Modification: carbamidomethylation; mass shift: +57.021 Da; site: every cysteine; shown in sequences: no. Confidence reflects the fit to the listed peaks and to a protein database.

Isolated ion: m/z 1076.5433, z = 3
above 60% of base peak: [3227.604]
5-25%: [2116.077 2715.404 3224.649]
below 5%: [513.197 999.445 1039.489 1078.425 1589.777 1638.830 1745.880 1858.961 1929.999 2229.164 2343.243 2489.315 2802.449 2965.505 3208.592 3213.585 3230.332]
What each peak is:
* 513.197 = b4
* 999.445 = b8
* 1039.489 = y8
* 1589.777 = y13
* 1638.830 = b13
* 1745.880 = y14
* 1858.961 = y15
* 1929.999 = y16
* 2116.077 = y17
* 2229.164 = y18
* 2489.315 = y20
* 2715.404 = y22
* 2802.449 = y23
* 2965.505 = y24
* 3227.604 = precursor
Assignment: FDYSPEFLLWALRPPGWLPQWHCGVR (confidence 90%)
Modifications: only the fixed ones | Formula: C156H215N39O35S | Backbone bonds with an ion: 11 of 25 | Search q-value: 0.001 | Precursor neutral mass: 3226.608 Da | Residues the ladder does not order: F1-D2, P5-E6, F7-L8, P14-L18, P19-R26

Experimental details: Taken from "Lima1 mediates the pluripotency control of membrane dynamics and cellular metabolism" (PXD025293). The sample originates from Mus musculus. Sample details: treatment: proximity-dependent biotinylation of Lima1 interactors; extract: anti-biotin antibody enrichment of biotinylated peptides. Digest: trypsin. Measured on timsTOF Pro. The peak lists were processed by MaxQuant, which moves fragments of known charge to their 1+ m/z.